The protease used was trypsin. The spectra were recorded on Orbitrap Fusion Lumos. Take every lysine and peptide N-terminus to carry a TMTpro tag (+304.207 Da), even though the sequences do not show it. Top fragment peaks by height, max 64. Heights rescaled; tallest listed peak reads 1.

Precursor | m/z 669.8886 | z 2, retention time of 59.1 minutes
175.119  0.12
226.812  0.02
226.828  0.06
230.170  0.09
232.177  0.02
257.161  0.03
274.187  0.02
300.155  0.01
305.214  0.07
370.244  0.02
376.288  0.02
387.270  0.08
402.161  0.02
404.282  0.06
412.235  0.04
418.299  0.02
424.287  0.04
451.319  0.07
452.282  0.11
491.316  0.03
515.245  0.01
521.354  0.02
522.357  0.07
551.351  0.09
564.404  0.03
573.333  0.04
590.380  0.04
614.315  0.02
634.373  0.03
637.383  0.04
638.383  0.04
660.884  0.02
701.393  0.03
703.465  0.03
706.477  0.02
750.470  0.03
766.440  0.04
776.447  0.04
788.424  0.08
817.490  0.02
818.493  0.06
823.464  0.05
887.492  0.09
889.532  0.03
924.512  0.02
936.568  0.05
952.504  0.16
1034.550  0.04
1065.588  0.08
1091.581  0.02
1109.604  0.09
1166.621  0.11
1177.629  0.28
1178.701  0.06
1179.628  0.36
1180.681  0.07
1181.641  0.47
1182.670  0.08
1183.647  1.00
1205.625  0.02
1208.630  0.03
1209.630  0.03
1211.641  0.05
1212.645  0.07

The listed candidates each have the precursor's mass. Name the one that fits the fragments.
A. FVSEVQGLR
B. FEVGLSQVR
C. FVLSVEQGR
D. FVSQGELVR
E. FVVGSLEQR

FVSQGELVR, option D. Matching the b and y ions to the spectrum gives 7 for A, 5 for B, 5 for C, 14 for D and 5 for E.

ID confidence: high
Fragment annotation: 175.119 = y(1), 257.161 = y(2)-NH3, 274.187 = y(2), 300.155 = int GEL, 305.214 = intact tag, 370.244 = y(3)-NH3, 387.270 = y(3), 402.161 = int SQGE, 424.287 = a(1), 452.282 = b(1), 551.351 = b(2), 573.333 = y(5), 638.383 = b(3), 660.884 = precursor-H2O++, 701.393 = y(6), 766.440 = b(4), 788.424 = y(7), 823.464 = b(5), 887.492 = y(8), 924.512 = a(6), 952.504 = b(6), 1065.588 = b(7)
Probable second peptide in the scan: VSVIDAK (2+), giving 451.319 = y(1), 491.316 = b(2), 522.357 = y(2), 590.380 = b(3), 637.383 = y(3), 703.465 = b(4), 750.470 = y(4), 818.493 = b(5), 889.532 = b(6), 936.568 = y(6)